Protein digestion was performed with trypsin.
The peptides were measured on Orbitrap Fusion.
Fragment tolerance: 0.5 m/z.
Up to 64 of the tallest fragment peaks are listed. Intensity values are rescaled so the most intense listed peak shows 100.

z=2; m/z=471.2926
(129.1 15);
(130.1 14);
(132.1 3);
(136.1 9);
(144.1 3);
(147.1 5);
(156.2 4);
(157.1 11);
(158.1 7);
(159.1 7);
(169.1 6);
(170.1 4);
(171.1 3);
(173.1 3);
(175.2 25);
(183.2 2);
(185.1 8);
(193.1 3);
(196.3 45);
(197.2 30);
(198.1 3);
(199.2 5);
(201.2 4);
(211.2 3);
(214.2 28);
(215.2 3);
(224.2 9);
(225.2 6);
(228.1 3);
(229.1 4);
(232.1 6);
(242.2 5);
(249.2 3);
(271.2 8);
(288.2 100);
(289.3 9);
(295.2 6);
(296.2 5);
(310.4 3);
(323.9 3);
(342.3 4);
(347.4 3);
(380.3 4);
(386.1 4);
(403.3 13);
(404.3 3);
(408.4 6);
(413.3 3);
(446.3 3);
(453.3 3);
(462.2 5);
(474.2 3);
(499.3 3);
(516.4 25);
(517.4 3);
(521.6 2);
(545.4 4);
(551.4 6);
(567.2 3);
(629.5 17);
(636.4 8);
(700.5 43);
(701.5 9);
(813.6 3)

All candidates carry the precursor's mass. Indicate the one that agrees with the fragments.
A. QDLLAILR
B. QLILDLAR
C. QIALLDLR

Answer: C (QIALLDLR). The number of matched b and y ions is 3 for A, 5 for B and 8 for C.

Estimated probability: 99%
Peak annotations: y2 = 288.2, y6 = 700.5, a2 = 214.2, y1 = 175.2, y4 = 516.4, y5 = 629.5, y3 = 403.3, y1-H2O = 157.1, y6 13C = 701.5, b2-H2O = 224.2, y2-NH3 = 271.2, b6-H2O = 636.4, b3-H2O = 295.2, b4-H2O = 408.4, b2 = 242.2, y4-NH3 = 499.3, y7 = 813.6, y4 13C = 517.4, y3 13C = 404.3